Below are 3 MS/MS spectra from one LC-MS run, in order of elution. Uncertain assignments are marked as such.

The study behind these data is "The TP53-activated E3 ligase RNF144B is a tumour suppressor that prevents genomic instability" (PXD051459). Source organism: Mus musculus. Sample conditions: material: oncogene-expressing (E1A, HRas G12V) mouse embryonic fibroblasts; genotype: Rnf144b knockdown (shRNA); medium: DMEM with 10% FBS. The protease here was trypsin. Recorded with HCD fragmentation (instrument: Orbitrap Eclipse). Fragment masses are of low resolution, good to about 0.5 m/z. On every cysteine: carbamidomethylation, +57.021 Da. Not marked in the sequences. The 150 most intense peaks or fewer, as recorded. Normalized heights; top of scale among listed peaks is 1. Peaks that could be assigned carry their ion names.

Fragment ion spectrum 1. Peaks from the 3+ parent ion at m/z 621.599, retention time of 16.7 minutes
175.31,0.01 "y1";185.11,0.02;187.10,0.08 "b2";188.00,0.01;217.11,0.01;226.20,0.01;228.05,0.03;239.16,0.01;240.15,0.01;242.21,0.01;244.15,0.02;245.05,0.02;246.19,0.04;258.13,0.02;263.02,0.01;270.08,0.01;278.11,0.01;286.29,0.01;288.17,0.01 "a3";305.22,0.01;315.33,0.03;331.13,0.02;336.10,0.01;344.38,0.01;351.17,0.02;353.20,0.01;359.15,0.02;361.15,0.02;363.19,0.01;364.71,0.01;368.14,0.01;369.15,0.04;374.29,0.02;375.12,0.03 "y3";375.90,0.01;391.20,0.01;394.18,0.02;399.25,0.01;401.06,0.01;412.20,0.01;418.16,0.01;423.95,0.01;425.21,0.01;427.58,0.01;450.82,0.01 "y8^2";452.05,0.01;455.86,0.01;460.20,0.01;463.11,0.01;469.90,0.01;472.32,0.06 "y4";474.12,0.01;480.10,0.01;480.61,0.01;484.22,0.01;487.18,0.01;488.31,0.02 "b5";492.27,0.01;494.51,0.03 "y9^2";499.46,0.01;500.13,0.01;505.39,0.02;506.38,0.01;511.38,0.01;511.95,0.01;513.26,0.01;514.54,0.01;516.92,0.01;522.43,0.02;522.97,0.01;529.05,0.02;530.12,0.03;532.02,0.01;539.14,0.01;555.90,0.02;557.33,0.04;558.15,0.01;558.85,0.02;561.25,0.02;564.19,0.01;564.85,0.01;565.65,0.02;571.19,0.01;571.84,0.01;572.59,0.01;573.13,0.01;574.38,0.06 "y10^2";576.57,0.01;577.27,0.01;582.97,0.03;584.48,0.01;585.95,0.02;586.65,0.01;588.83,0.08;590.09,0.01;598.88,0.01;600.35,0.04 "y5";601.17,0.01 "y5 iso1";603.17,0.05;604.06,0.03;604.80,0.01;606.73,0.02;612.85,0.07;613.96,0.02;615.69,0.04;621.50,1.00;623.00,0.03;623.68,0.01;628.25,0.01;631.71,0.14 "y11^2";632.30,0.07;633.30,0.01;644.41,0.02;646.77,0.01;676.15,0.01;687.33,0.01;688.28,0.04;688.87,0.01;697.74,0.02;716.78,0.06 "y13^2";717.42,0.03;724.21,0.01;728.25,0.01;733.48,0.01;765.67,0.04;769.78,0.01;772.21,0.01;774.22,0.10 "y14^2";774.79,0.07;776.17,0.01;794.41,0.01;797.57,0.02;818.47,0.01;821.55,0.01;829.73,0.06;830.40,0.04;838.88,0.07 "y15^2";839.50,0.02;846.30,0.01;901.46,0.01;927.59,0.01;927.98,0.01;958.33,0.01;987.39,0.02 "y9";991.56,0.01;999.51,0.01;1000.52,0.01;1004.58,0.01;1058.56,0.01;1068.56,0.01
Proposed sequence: GEEN[Deamidated]GIDCSQGDKPAER
Reliability: 0.90
Runners-up: -
Molecular formula: C72H115N23O33S
Calculated monoisotopic mass: 1861.7748 Da
Bonds covered: 12 of 16

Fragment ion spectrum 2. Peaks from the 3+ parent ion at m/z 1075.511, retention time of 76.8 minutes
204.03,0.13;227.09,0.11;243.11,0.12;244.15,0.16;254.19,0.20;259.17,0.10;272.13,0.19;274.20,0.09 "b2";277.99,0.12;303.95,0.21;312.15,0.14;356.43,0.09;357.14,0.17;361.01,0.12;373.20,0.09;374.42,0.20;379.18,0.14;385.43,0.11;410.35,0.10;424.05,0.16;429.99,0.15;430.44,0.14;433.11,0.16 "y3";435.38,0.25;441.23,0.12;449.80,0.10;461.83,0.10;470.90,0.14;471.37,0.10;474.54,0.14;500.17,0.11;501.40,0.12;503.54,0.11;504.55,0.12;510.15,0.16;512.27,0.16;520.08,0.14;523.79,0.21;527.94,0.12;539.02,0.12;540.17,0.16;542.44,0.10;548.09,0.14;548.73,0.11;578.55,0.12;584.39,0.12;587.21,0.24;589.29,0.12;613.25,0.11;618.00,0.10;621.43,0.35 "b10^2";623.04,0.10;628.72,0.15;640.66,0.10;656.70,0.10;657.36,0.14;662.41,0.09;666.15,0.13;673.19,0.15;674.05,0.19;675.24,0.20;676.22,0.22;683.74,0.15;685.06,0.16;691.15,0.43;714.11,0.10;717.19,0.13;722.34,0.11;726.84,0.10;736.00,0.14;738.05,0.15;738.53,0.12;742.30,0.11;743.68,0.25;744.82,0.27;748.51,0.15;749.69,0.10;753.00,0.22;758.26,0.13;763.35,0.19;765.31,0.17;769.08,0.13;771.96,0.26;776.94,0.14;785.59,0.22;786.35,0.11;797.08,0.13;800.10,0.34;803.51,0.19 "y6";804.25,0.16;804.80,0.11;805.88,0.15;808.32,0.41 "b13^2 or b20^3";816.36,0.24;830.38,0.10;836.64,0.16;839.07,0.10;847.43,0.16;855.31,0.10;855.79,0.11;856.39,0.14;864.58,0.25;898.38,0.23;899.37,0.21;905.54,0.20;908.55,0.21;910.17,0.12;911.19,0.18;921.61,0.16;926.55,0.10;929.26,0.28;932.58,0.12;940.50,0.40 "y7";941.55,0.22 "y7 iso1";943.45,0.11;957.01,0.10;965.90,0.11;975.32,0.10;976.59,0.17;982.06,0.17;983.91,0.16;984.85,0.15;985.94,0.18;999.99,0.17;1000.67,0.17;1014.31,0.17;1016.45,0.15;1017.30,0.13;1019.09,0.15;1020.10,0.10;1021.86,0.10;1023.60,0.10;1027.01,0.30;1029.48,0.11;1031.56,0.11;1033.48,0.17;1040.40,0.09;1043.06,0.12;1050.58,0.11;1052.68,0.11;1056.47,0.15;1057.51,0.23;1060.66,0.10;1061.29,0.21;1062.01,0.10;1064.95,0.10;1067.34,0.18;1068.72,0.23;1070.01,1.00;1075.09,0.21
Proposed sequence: CLRPEELTNQMN[Deamidated]QIEISVQHEQLEER
Reliability: 0.45
Runners-up: CLRPEELTNQMNQ[Deamidated]IEISVQHEQLEER 0.20; CLRPEELTN[Deamidated]QMNQIEISVQHEQLEER 0.10; CLRPEELTNQ[Deamidated]MNQIEISVQHEQLEER 0.05; another sequence or form 0.20

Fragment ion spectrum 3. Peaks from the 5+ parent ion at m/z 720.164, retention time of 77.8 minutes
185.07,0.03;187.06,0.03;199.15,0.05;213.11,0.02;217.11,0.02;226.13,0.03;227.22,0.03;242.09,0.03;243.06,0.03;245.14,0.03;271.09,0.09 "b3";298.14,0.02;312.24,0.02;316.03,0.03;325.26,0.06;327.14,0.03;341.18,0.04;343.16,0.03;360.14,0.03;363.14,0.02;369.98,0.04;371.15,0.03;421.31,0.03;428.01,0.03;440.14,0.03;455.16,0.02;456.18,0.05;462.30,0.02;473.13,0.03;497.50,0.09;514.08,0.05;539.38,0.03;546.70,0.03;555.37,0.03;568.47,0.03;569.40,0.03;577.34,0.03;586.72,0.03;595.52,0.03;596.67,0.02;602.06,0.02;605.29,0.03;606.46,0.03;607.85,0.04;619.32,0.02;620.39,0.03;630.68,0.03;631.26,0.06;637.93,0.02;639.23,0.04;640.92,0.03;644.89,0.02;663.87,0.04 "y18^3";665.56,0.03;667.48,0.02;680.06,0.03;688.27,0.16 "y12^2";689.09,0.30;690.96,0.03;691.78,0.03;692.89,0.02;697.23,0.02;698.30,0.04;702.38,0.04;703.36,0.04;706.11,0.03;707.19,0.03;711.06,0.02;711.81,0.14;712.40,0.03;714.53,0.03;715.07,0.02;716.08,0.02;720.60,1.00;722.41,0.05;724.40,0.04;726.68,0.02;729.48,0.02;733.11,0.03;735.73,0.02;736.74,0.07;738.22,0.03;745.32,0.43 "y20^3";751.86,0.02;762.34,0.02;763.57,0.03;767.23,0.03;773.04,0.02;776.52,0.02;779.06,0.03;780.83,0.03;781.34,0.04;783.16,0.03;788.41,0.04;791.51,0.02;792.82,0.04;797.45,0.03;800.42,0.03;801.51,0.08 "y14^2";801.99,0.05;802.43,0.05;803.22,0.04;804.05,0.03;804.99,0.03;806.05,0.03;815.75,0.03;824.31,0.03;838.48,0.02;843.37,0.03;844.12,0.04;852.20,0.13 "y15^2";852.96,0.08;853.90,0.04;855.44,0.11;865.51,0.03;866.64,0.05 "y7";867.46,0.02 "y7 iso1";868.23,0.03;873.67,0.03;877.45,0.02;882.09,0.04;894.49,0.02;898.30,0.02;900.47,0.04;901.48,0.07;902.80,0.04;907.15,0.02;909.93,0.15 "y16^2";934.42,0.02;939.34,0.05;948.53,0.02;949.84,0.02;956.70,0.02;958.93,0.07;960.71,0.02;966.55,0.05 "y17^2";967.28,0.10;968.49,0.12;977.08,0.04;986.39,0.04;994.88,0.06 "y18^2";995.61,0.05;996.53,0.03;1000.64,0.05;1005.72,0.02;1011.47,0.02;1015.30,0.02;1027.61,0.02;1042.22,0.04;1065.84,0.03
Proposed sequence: GNVVALVHDTEGATDEGNDTLLN[Deamidated]GLSHQSHLILR
Reliability: 0.65
Runners-up: another sequence or form 0.35